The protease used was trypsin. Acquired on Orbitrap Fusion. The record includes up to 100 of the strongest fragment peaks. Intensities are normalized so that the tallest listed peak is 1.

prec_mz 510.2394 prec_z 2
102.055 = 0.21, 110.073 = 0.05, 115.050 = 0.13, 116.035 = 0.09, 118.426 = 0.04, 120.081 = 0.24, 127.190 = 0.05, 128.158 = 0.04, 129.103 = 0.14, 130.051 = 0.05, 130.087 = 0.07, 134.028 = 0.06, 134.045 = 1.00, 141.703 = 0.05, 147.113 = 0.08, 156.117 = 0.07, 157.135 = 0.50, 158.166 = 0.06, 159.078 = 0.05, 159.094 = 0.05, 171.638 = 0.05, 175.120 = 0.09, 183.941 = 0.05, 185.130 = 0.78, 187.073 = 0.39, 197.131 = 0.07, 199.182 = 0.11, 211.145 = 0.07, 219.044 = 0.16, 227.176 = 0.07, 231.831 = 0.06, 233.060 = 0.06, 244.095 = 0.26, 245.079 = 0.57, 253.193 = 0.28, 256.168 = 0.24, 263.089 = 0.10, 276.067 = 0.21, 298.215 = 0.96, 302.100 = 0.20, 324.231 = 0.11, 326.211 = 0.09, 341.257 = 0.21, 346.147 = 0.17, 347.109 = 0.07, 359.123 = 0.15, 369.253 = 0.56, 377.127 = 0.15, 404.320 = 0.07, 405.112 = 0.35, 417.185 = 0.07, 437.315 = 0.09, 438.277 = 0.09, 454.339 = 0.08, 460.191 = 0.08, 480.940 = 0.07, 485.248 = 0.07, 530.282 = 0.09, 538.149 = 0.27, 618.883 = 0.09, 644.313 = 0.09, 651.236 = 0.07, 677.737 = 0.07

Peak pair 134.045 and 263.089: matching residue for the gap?
Taking the difference yields 129.044, in agreement with glutamate (E), residue mass 129.043.

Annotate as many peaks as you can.
134.045,y1
298.215,b3
185.130,b2
245.079,y2-H2O
369.253,b4
157.135,a2
187.073,int GE
405.112,int C(+58.01)GGE
538.149,y5
244.095,int GGE
276.067,int C(+58.01)GG
102.055,Imm-E
341.257,a4
302.100,y3-H2O
346.147,int ALC(+58.01)
219.044,int C(+58.01)G
359.123,y4-H2O
115.050,int GG
199.182,int LL-CO
263.089,y2
116.035,y1-H2O
651.236,y6
227.176,int LL
159.078,int GE-CO

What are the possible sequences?
#1 ALLALC(+58.01)GGED (99%)

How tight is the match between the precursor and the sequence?
Error +0.1 ppm vs. calculated m/z 510.2393.

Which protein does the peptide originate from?
Annexin A6 (Anxa6, P14824), residues 664 to 673.

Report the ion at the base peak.
Assignment for m/z 134.045: y1, i.e. the last residue (D), charge 1+.